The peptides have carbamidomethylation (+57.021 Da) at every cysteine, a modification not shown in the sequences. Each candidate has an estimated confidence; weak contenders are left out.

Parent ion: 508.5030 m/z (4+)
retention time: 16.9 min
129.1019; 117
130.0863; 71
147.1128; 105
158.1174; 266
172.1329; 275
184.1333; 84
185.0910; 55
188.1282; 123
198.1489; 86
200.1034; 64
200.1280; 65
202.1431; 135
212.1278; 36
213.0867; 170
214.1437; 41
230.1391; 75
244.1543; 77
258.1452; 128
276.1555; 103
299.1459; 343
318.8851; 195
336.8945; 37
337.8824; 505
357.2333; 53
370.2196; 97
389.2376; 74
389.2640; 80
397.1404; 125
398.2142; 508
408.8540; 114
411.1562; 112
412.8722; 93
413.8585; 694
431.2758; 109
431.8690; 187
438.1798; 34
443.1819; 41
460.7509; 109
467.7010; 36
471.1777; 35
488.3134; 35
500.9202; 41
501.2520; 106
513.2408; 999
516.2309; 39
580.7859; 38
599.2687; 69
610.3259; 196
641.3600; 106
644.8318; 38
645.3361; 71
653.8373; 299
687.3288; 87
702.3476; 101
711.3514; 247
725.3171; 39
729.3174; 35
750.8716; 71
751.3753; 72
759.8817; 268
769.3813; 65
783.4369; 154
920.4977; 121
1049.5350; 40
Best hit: [+42.0106]-GGAAVDPDSGLEHSAHVLEK
How sure: near certain
Other candidates: none in contention
Calculated monoisotopic mass: 2029.9705 Da | Share of listed intensity explained: 29% | Cleavages seen: 11 of 19
Fragment matches:
y12 2+ 653.84
y14 2+ 759.88
y13 2+ 711.35
y11 2+ 610.33
y7 783.44
y2-H2O 258.15
y8 920.50
y1-H2O 129.10
y8 2+ 460.75
y1 147.11
y2 276.16
y13-H2O 2+ 702.35
y3 389.24
y14-NH3 2+ 751.38
y12-NH3 2+ 645.34
y14-H2O 2+ 750.87
y1-NH3 130.09
internal-PDSGLE 599.27
a3 200.10
y9 1049.54
b8 725.32
y12-H2O 2+ 644.83
y4 488.31

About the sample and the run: This sample is of Homo sapiens origin. Digestion of the proteins employed trypsin. How were the ions fragmented? By HCD.